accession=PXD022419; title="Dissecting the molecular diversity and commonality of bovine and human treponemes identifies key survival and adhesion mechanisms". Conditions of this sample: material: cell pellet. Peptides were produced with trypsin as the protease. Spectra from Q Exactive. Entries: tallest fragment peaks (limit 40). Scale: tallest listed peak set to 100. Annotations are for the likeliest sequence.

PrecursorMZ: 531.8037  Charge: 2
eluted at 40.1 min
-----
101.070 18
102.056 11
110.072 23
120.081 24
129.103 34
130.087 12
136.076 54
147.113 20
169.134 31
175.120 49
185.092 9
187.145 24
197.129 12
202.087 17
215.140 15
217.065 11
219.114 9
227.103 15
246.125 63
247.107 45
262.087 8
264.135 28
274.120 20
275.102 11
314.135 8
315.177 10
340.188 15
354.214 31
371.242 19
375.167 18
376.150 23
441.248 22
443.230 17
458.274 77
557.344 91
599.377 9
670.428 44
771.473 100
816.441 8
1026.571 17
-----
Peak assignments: 175.120 -> y1 | 371.242 -> y3 | 458.274 -> y4 | 557.344 -> y5 | 670.428 -> y6 | 771.473 -> y7 | 354.214 -> y3-NH3 | 441.248 -> y4-NH3 | 274.120 -> b2-H2O | 275.102 -> b2-NH3 | 375.167 -> b3-H2O | 376.150 -> b3-NH3 | 101.070 -> a1 | 264.135 -> a2 | 169.134 -> int(PV-CO) | 185.092 -> int(SP) | 187.145 -> int(TL-CO) | 197.129 -> int(PV) | 215.140 -> int(TL) | 136.076 -> Imm-Y
Potential peptides: {"QYTLVSPVR": "99%"}
Modifications: none
Error: +5.5 ppm
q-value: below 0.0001
Order taken from the database: Q1-Y2, P7-V8